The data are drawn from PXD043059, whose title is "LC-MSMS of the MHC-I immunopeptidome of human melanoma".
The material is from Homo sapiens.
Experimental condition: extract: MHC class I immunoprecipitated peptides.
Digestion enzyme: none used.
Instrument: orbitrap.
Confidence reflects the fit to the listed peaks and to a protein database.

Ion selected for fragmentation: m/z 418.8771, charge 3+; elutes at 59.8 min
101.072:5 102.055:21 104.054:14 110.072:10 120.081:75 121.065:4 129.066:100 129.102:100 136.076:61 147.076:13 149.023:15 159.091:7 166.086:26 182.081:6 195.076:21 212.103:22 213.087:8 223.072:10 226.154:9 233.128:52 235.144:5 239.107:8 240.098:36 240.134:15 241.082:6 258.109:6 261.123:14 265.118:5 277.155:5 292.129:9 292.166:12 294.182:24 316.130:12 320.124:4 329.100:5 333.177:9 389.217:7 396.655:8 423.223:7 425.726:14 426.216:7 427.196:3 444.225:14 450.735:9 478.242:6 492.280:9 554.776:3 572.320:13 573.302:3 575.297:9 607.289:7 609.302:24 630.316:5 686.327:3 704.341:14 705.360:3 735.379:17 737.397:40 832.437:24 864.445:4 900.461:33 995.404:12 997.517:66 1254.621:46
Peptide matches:
- EQPYKWEKF	near certain
Modifications: none
Error: +1.1 ppm
Bonds covered: 7 of 8
Taxon: Homo sapiens
Order not shown by the fragments: E1-Q2
Explained peaks: 166.086 (y1 +F), 294.182 (y2 +K), 423.223 (y3 +E), 609.302 (y4 +W), 737.397 (y5 +K), 900.461 (y6 +Y), 450.735 (y6++), 997.517 (y7 +P), 333.177 (y7+++), 258.109 (b2 +EQ), 277.155 (y2-NH3), 554.776 (y8-NH3++), 240.098 (b2-H2O), 241.082 (b2-NH3), 102.055 (a1), 1254.621 (p), 389.217 (internal-PYK), 426.216 (internal-KWE-H2O), 444.225 (internal-KWE), 478.242 (internal-YKW), 572.320 (internal-KWEK), 575.297 (internal-PYKW), 607.289 (internal-YKWE), 704.341 (internal-PYKWE), 832.437 (internal-PYKWEK), 101.072 (immonium Q), 120.081 (immonium F), 136.076 (immonium Y), 159.091 (immonium W)